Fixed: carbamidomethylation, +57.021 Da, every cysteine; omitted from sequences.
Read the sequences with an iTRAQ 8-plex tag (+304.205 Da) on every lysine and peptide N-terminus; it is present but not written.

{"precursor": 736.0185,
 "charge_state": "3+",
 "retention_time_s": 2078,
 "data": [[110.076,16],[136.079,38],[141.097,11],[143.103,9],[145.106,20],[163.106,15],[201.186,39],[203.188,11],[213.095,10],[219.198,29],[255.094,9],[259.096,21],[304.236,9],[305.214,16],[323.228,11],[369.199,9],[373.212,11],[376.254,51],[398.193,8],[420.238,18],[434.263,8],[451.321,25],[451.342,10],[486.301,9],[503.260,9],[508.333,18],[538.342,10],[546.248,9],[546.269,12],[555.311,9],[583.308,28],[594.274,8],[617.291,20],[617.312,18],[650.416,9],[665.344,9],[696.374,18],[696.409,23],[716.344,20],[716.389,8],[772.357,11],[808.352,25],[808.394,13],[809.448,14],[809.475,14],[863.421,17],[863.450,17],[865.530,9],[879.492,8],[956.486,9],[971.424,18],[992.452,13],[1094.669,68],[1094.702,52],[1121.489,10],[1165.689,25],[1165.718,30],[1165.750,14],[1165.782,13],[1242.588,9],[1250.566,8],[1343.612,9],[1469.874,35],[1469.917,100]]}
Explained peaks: 546.269 = y4+, 617.291 = y5+, 863.450 = y7+, 1250.566 = y10+, 420.238 = b1+, 583.308 = b2+, 696.374 = b3+, 809.475 = b4+, 1343.612 = b8+, 555.311 = a2+, 305.214 = whole tag
Putative peptide: DYLLM(+15.99)EEEFVANQER (0.90)
Mods: oxidation on M5; Calculated mass: 2205.0567 Da; Matched intensity: 14%; Order taken from the database: F9-V10, N12-R15

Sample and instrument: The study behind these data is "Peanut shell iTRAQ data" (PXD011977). In terms of species, the sample is from Arachis hypogaea. Conditions of this sample: run type: fraction series; material: shell; extract: high-pH reversed-phase peptide fraction; itraq channels: mixed treatment conditions. Proteins were proteolysed with trypsin. Mass spectrometer used: TripleTOF 5600.